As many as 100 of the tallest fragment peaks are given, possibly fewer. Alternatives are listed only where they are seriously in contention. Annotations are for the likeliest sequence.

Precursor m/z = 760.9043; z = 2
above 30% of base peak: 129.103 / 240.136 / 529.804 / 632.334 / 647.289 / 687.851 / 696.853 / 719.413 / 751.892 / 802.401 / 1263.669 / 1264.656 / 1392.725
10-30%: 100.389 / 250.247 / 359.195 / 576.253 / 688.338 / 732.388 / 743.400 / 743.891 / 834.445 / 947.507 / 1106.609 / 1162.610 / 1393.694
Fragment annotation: 719.413 (y6); 834.445 (y7); 947.507 (y8); 1162.610 (y11); 1263.669 (y12); 632.334 (y12++); 1392.725 (y13); 696.853 (y13++); 359.195 (b3); 802.401 (b8); 687.851 (b13++); 129.103 (y1-H2O); 688.338 (y13-NH3++); 240.136 (b2-H2O); 751.892 (precursor-H2O++)
Call: KETGGTLDSTLRDK, confident
Elemental formula: C62H109N19O25; Error: +6.5 ppm; Backbone bonds with an ion: 7 of 13; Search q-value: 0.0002; Residues whose order the peaks leave open: G4-T6, S9-D13

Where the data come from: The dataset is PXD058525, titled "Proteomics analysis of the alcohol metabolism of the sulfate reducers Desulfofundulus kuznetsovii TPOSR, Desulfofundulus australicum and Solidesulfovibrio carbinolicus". The digesting enzyme was trypsin. Fragmentation was carried out by HCD, with Orbitrap Exploris 480 as the instrument.